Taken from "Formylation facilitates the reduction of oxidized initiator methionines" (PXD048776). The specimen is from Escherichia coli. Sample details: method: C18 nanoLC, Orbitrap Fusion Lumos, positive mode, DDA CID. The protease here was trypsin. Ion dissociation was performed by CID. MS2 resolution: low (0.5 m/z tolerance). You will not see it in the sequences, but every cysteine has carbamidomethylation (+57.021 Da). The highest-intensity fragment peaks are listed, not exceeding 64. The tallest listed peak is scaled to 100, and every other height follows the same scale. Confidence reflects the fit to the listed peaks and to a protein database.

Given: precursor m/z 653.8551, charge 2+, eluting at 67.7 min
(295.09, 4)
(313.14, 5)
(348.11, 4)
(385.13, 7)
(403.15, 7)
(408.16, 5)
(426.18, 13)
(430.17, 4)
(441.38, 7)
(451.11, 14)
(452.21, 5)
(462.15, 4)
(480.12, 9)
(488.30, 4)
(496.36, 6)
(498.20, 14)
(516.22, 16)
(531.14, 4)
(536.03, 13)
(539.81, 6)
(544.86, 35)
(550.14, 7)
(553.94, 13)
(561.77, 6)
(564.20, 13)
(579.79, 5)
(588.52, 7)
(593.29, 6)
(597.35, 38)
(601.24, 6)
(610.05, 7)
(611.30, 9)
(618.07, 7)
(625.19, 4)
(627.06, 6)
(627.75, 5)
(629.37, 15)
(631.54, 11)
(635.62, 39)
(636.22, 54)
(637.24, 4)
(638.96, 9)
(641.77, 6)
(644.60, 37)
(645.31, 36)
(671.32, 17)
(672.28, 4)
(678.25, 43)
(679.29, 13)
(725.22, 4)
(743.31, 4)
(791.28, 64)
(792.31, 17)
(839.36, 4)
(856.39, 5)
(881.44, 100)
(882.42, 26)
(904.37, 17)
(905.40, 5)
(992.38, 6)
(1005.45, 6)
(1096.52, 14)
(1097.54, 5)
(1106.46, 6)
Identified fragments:
385.13  b4-H2O
403.15  b4
451.11  y3
452.21  y3 13C
498.20  b5-H2O
516.22  b5
544.86  y9-H2O++
553.94  y9++
564.20  y4
597.35  y10++
611.30  b6-H2O
629.37  b6
644.60  precursor-H2O++
678.25  y5
679.29  y5 13C
743.31  b7
791.28  y6
792.31  y6 13C
839.36  b8-NH3
856.39  b8
904.37  y7
905.40  y7 13C
1005.45  y8
1106.46  y9
Hits: {"ISTTLLNLM[Oxidation]ER": "almost certain, 99%"}
Modified residues: oxidation on M9
Matched intensity: 46%
Cleavages seen: 8 of 10
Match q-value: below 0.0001
Protein match: 3-ketoacyl-CoA thiolase FadA (fadA, P21151)
Protein positions: 352-362
Species: Escherichia coli
Observed mass: 1305.696 Da
Order taken from the database: M9-R11